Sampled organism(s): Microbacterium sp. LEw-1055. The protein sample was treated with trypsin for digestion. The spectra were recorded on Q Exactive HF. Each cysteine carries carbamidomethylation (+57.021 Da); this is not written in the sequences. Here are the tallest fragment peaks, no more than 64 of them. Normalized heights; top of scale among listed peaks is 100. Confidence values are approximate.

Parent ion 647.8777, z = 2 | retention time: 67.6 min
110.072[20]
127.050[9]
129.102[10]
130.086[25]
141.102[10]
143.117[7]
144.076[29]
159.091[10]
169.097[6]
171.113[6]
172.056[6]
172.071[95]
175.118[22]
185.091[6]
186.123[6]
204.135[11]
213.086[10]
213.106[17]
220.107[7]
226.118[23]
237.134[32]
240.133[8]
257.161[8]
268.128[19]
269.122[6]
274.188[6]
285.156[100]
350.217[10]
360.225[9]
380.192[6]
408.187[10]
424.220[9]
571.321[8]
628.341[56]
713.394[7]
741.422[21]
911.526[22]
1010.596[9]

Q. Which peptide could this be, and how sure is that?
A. NGIVGIIGPNGVGK
Certainty: 99%

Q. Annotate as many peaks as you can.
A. y1-H2O = 129.102, y1-NH3 = 130.086, internal GI-CO = 143.117, a2 = 144.076, internal GI = 171.113, b2 = 172.071, y2-H2O = 186.123, y2 = 204.135, a3 = 257.161, b3-NH3 = 268.128, internal GPN = 269.122, b3 = 285.156, y4 = 360.225, b5-NH3 = 424.220, y6 = 571.321, y7 = 628.341, y8 = 741.422, y10 = 911.526, y11 = 1010.596

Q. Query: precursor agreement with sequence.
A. The m/z calculates to 647.8775, so the error is +0.3 ppm.

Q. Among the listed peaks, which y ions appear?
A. y2, y4, y6, y7, y8, y10 and y11.

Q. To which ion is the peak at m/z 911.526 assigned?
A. Assignment for m/z 911.526: y10, i.e. the last 10 residues (GIIGPNGVGK), charge 1+.